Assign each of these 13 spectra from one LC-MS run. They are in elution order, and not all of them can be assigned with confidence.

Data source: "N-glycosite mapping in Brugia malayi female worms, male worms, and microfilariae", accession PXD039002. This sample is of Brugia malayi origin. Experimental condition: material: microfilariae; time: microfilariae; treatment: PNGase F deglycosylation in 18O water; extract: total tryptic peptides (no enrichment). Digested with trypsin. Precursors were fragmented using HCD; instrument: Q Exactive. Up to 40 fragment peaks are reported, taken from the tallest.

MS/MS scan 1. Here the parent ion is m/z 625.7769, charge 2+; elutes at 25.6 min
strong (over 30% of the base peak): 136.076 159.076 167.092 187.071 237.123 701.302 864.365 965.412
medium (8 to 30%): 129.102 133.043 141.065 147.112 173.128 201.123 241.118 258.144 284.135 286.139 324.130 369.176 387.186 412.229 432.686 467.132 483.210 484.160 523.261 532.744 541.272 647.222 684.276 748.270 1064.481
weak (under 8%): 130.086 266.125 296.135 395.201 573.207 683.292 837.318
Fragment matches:
ion	m/z
y1 +K	147.112
y3 +H(+57.02)A	412.229
y4 +E	541.272
y5 +C(+57.02)	701.302
y6 +Y	864.365
y6^2+	432.686
y7 +T	965.412
y7^2+	483.210
y8 +V	1064.481
y8^2+	532.744
b2 +DA	187.071
b3 +V	286.139
b4 +T	387.186
y1-H2O	129.102
y1-NH3	130.086
y2-NH3	201.123
y3-NH3	395.201
y4-H2O	523.261
y5-H2O	683.292
y5-NH3	684.276
b4-H2O	369.176
a2	159.076
a3	258.144
internal-H(+57.02)A	266.125
internal-EH(+57.02)-CO	296.135
internal-EH(+57.02)	324.130
internal-C(+57.02)EH(+57.02)	484.160
internal-YC(+57.02)EH(+57.02)	647.222
C(cam) immonium	133.043
Y immonium	136.076
Candidate peptides:
#1 DAVTYC(+57.02)EH(+57.02)AK (prob. 75%)
Neutral mass: 1249.539 Da

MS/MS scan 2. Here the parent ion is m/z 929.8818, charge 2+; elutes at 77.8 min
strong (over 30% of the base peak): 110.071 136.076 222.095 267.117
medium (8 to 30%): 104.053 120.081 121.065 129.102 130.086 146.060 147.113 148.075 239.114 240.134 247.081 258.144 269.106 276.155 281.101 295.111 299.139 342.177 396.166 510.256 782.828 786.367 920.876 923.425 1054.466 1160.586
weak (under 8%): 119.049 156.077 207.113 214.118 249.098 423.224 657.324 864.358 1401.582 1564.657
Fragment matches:
ion	m/z
y1 +K	147.113
y2 +E	276.155
y3 +F	423.224
y4 +S	510.256
y5 +F	657.324
y6 +E	786.367
y7 +H	923.425
y8 +M	1054.466
b2 +MY	295.111
y1-H2O	129.102
y1-NH3	130.086
y2-H2O	258.144
a2	267.117
internal-MH	269.106
M immonium	104.053
H immonium	110.071
F immonium	120.081
Y immonium	136.076
Candidate peptides:
#1 MYYN(+0.98)ETMHEFSFEK selected as M+2 (prob. 90%)
Theoretical neutral mass: 1855.7433 Da; Share of listed intensity explained: 66%; Neutral mass: 1857.749 Da (M+2 peak)

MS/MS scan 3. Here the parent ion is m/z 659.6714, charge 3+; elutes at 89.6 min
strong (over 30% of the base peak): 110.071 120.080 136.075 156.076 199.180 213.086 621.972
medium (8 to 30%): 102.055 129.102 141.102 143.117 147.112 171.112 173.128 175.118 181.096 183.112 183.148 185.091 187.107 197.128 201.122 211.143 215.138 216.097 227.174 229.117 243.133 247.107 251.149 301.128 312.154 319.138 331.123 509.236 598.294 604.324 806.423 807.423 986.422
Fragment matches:
ion	m/z
y1 +H	156.076
y2 +Y	319.138
y10^2+	604.324
y16^3+	621.972
b2 +IP	211.143
y2-H2O	301.128
a2	183.148
internal-PDV	312.154
E immonium	102.055
H immonium	110.071
Y immonium	136.075
Candidate peptides:
#1 IPDVESEPIEHLVTVYH (prob. 50%)
Neutral mass: 1975.992 Da

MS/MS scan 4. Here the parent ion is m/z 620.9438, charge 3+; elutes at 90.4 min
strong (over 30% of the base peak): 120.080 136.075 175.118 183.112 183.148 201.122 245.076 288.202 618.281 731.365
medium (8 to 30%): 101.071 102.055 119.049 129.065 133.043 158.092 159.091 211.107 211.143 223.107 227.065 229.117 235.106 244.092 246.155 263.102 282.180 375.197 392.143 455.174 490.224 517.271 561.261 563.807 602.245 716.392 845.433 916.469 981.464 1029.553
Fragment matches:
ion	m/z
y1 +R	175.118
y2 +A	246.155
y3 +E	375.197
y4 +D	490.224
y5 +A	561.261
y6 +G	618.281
y7 +L	731.365
y9 +SY	981.464
b2 +EV	229.117
y1-NH3	158.092
b2-H2O	211.107
b4-H2O	455.174
b5-H2O	602.245
a1	102.055
a2	201.122
internal-GA-CO	101.071
internal-GA	129.065
internal-ED-H2O	227.065
internal-DF-CO	235.106
internal-GAD	244.092
internal-ED	245.076
internal-DF	263.102
internal-EDF	392.143
F immonium	120.080
C(cam) immonium	133.043
Y immonium	136.075
Candidate peptides:
#1 EVEDFVC(+57.02)SYLGADEAR selected as M+1 (prob. 99%)
Theoretical neutral mass: 1858.8043 Da; Share of listed intensity explained: 69%; From protein: Aminopeptidase (bma-pam-1, A0A0H5S2I9); Species: Brugia malayi; Neutral mass: 1859.810 Da (M+1 peak)

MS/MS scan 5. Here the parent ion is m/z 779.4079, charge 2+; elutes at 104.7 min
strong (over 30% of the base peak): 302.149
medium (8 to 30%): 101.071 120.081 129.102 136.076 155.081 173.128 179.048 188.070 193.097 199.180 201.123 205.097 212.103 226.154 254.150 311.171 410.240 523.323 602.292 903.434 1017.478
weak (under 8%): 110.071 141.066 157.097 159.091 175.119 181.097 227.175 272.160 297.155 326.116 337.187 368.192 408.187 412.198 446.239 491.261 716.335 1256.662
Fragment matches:
ion	m/z
y1 +W	205.097
y2 +P	302.149
y8	903.434
y9 +N	1017.478
b3 +GTI	272.160
b13	1256.662
y3-H2O	412.198
b2-H2O	141.066
b3-H2O	254.150
b6-H2O	523.323
internal-GV-CO	129.102
internal-PG	155.081
internal-GV	157.097
internal-II-CO	199.180
internal-NP	212.103
internal-II	227.175
internal-VNP	311.171
internal-GVNP	368.192
internal-PGVGYQ	602.292
Q immonium	101.071
Y immonium	136.076
W immonium	159.091
Candidate peptides:
#1 GTIIGVNPGVGYQPW (prob. 90%)
Theoretical neutral mass: 1556.7987 Da; Precursor error: +1.6 ppm; Share of listed intensity explained: 66%; From protein: Bm4435 (Bm4435, A0A4E9EYK4); Species: Brugia malayi; Neutral mass: 1556.801 Da; Specificity: one end was not made by the enzyme

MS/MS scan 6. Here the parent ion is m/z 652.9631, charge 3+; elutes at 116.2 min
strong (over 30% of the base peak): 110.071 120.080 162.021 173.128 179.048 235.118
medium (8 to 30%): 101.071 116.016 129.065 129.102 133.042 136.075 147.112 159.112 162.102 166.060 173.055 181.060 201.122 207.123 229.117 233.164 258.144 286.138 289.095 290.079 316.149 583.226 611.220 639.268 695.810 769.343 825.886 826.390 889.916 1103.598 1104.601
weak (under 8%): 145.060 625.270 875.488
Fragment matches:
ion	m/z
y1 +C(+57.02)	179.048
b2 +DG	173.055
b3 +L	286.138
b11^2+	639.268
b12^2+ +L	695.810
b13^2+ +F	769.343
b14^2+ +I	825.886
b15^2+ +Q	889.916
y2-H2O	289.095
y2-NH3	290.079
a2	145.060
a3	258.144
internal-PH-CO	207.123
internal-PH	235.118
internal-PTDC(+57.02)H	611.220
Q immonium	101.071
H immonium	110.071
F immonium	120.080
C(cam) immonium	133.042
b14^2+ 13C	826.390
Candidate peptides:
#1 DGLFPHPTDC(+57.02)HLFIQC(+57.02) (prob. 90%)
Theoretical neutral mass: 1955.8658 Da; Precursor error: +0.8 ppm; Share of listed intensity explained: 62%; Neutral mass: 1955.867 Da; Specificity: one end was not made by the enzyme

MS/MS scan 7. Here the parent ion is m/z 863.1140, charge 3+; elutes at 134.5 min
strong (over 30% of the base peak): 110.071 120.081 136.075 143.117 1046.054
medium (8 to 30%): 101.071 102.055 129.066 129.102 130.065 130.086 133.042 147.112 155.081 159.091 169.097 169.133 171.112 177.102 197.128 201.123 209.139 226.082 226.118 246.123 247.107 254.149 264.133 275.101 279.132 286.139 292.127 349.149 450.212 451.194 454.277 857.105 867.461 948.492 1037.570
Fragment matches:
ion	m/z
y1 +K	147.112
y4 +HVA	454.277
y8	867.461
y10 +GI	1037.570
y21^2+	1046.054
b2 +QY	292.127
b3 +G	349.149
y1-H2O	129.102
y1-NH3	130.086
y2-NH3	201.123
b2-NH3	275.101
a1	101.071
a2	264.133
precursor-NH3^3+	857.105
internal-GA	129.066
internal-GI-CO	143.117
internal-PV-CO	169.133
internal-GI	171.112
internal-PV	197.128
internal-PVG	254.149
internal-EVG	286.139
E immonium	102.055
H immonium	110.071
F immonium	120.081
Y immonium	136.075
Candidate peptides:
#1 QYGFPVGAATLTDEVGIDVAQHVAK selected as M+1 (prob. 90%)
Theoretical neutral mass: 2585.3126 Da; Share of listed intensity explained: 76%; From protein: Trifunctional enzyme subunit alpha, mitochondrial (Bm2467, A0A0H5S3R4); Species: Brugia malayi; Neutral mass: 2586.320 Da (M+1 peak)

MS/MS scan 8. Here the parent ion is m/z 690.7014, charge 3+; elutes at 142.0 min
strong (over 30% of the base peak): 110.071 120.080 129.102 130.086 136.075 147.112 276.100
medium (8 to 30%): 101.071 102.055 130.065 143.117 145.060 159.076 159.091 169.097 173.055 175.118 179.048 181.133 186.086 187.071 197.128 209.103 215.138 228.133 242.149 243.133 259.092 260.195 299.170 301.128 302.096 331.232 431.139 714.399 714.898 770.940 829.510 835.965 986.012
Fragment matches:
ion	m/z
y1 +K	147.112
y2 +L	260.195
y3 +A	331.232
y9	829.510
y14^2+	714.399
y15^2+ +L	770.940
y19^2+	986.012
y1-H2O	129.102
y1-NH3	130.086
internal-AAV	242.149
internal-LGQ	299.170
internal-N(+0.98)GE	302.096
internal-N(+0.98)GEE	431.139
Q immonium	101.071
E immonium	102.055
H immonium	110.071
Y immonium	136.075
y14^2+ 13C	714.898
Candidate peptides:
#1 VN(+0.98)GEELGQLYHAVSAAVALK (prob. 80%)
Neutral mass: 2069.082 Da

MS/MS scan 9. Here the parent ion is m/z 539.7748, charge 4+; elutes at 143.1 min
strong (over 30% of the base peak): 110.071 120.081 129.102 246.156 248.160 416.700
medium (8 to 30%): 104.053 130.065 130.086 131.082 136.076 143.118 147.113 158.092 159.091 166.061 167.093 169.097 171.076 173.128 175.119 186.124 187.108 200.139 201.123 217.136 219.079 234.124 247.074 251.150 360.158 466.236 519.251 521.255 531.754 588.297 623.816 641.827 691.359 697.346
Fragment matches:
ion	m/z
y1 +R	175.119
y2 +A	246.156
y5 +SAD	519.251
b2 +IH	251.150
b7^2+	416.700
b8^2+ +V	466.236
b9^2+ +M	531.754
b10^2+ +L	588.297
b11^2+ +A	623.816
b12^2+ +F	697.346
y1-NH3	158.092
internal-SI-CO	173.128
internal-SI	201.123
M immonium	104.053
H immonium	110.071
F immonium	120.081
Candidate peptides:
#1 IHSIDEHVMLAFAGLSADAR selected as M+3 (prob. 90%)
Theoretical neutral mass: 2152.0735 Da; Share of listed intensity explained: 57%; From protein: Proteasome subunit alpha type (bma-pas-4, A0A0I9NAI0); Species: Brugia malayi; Neutral mass: 2155.070 Da (M+3 peak)

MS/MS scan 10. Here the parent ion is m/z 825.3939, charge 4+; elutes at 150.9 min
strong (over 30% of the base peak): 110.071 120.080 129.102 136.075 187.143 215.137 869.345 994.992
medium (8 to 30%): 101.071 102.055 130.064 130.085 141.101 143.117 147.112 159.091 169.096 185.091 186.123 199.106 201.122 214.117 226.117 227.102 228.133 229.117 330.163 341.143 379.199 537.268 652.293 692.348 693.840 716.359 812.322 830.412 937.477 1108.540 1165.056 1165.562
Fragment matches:
ion	m/z
y1 +K	147.112
y3 +TM	379.199
y5 +GT	537.268
y6 +N(+0.98)	652.293
y7 +C(+57.02)	812.322
y8 +G	869.345
b2 +TL	215.137
b3 +D	330.163
b12^2+	693.840
b16^2+	937.477
b17^2+ +D	994.992
b20^2+ +PEN	1165.056
y1-H2O	129.102
y1-NH3	130.085
a2	187.143
internal-PA-CO	141.101
internal-PA	169.096
internal-NV-CO	186.123
internal-PE-CO	199.106
internal-LD-CO	201.122
internal-NV	214.117
internal-PE	227.102
internal-LN	228.133
internal-LD	229.117
internal-PEN	341.143
internal-PAHC(+57.02)II	692.348
E immonium	102.055
H immonium	110.071
F immonium	120.080
b20^2+ 13C	1165.562
Candidate peptides:
#1 TLDIDPAHC(+57.02)IIHFLNLDPENVGC(+57.02)N(+0.98)GTTMK selected as M+2 (prob. 90%)
Theoretical neutral mass: 3295.5312 Da; Share of listed intensity explained: 82%; Neutral mass: 3297.546 Da (M+2 peak)

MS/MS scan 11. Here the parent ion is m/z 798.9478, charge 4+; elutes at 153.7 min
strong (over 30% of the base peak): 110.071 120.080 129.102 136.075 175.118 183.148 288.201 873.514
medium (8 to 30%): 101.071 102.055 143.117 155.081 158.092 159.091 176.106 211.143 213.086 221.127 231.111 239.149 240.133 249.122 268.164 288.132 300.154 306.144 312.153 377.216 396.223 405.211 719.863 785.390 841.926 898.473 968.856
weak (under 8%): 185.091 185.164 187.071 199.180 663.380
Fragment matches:
ion	m/z
y1 +R	175.118
y2 +I	288.201
y5 +IFD	663.380
y7 +PI	873.514
b2 +FT	249.122
b3 +G	306.144
b4 +V	405.211
b14^2+	719.863
b15^2+ +M	785.390
b16^2+ +L	841.926
b17^2+ +I	898.473
b27^3+	968.856
y1-NH3	158.092
b2-H2O	231.111
b3-H2O	288.132
a2	221.127
a4	377.216
internal-PG	155.081
internal-IP-CO	183.148
internal-PD-CO	185.091
internal-GE	187.071
internal-IP	211.143
internal-PD	213.086
internal-IPG	268.164
internal-IGE	300.154
internal-PDV	312.153
internal-PGIQ	396.223
Q immonium	101.071
E immonium	102.055
H immonium	110.071
F immonium	120.080
Candidate peptides:
#1 FTGVKPDVIGEGTHMLIPGIQKPIIFDIR selected as M+1 (prob. 90%)
Theoretical neutral mass: 3190.7577 Da; Share of listed intensity explained: 74%; From protein: Prohibitin (bma-phb-1, A0A0J9YC91); Species: Brugia malayi; Neutral mass: 3191.762 Da (M+1 peak)

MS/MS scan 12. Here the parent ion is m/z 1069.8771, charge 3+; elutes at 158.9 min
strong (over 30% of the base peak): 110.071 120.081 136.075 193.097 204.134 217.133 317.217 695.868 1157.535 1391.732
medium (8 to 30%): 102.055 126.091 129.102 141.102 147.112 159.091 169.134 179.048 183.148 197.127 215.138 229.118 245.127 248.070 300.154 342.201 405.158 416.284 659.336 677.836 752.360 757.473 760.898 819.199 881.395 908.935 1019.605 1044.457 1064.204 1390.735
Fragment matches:
ion	m/z
y1 +K	147.112
y2 +G	204.134
y3 +L	317.217
y4 +V	416.284
y7 +VEL	757.473
y13	1390.735
y13^2+	695.868
b3 +LAD	300.154
b7	752.360
b8 +E	881.395
b9 +Y	1044.457
b10 +L	1157.535
y1-H2O	129.102
internal-PV-CO	169.134
internal-PV	197.127
internal-PF-CO	217.133
internal-DI	229.118
internal-PF	245.127
internal-C(+57.02)S	248.070
internal-VEL	342.201
internal-PFC(+57.02)	405.158
internal-PVLGYE	659.336
E immonium	102.055
H immonium	110.071
F immonium	120.081
Y immonium	136.075
y13 13C	1391.732
Candidate peptides:
#1 LADDISHEYLPVLGYEPFC(+57.02)SAAVELVLGK selected as M+2 (prob. 90%)
Theoretical neutral mass: 3204.6053 Da; Share of listed intensity explained: 76%; Neutral mass: 3206.609 Da (M+2 peak)

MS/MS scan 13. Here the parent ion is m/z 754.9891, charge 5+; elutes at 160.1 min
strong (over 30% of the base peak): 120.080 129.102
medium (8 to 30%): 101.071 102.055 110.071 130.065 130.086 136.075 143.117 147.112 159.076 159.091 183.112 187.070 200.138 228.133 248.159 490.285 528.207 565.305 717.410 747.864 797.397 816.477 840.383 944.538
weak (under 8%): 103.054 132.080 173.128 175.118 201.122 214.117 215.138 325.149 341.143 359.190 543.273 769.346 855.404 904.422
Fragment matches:
ion	m/z
y1 +K	147.112
y2 +T	248.159
y4 +LE	490.285
y6 +NI	717.410
y7 +V	816.477
y8 +Q	944.538
b5	565.305
b13^2+	747.864
b14^2+ +V	797.397
b21^3+	855.404
b22^3+ +F	904.422
y1-H2O	129.102
y1-NH3	130.086
y3-H2O	359.190
internal-EG-CO	159.076
internal-EG	187.070
internal-QV-CO	200.138
internal-VN	214.117
internal-TL	215.138
internal-QV	228.133
internal-PDQ	341.143
internal-PWED	528.207
Q immonium	101.071
E immonium	102.055
H immonium	110.071
F immonium	120.080
W immonium	159.091
Candidate peptides:
#1 KLEGHPDQVM(+15.99)TLEVWEKPWEDFLQVNILETK selected as M+3 (prob. 60%)
#2 KLEGHP(+15.99)DQVMTLEVWEKPWEDFLQVNILETK selected as M+3 (prob. 30%)
Neutral mass: 3769.909 Da (M+3 peak)